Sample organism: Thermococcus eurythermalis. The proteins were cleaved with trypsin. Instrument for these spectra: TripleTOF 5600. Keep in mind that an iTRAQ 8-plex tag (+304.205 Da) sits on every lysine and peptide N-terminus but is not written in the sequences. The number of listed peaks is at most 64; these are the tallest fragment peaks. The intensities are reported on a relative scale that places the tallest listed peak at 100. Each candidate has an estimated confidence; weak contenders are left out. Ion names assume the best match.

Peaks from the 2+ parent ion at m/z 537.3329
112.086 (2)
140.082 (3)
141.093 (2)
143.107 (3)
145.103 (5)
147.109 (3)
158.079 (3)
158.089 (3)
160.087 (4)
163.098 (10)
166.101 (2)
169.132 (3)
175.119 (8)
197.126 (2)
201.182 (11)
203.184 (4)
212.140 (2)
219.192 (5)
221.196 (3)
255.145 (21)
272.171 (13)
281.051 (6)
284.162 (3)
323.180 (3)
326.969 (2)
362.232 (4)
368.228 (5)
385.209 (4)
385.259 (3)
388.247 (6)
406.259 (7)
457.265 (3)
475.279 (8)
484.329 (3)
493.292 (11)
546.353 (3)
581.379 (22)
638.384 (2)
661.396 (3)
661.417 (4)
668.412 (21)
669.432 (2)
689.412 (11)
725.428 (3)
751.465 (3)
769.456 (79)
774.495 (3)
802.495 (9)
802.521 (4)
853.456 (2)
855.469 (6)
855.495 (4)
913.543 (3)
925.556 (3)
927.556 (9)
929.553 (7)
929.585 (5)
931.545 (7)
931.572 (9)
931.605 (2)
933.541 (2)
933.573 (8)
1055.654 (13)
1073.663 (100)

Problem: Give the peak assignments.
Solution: 175.119 -> y1 +R; 272.171 -> y2 +P; 385.259 -> y3 +L; 484.329 -> y4 +V; 581.379 -> y5 +P; 668.412 -> y6 +S; 406.259 -> b1 +T; 493.292 -> b2 +S; 689.412 -> b4 +PV; 802.495 -> b5 +L; 158.089 -> y1-17; 255.145 -> y2-17; 368.228 -> y3-17; 475.279 -> b2-18; 661.417 -> a4; 1073.663 -> prec; 284.162 -> int. SPV; 112.086 -> R-17 immonium

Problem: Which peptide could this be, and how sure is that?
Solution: TSPVLPR
Match probability: 99%

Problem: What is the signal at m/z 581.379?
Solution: It is y5 at m/z 581.379: the last 5 residues (PVLPR), charge 1+.

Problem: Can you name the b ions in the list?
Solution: b1, b2, b4 and b5.

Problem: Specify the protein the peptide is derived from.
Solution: Ferrous iron transport protein B (TEU_08880, A0A097QVD5), residues 170 to 176.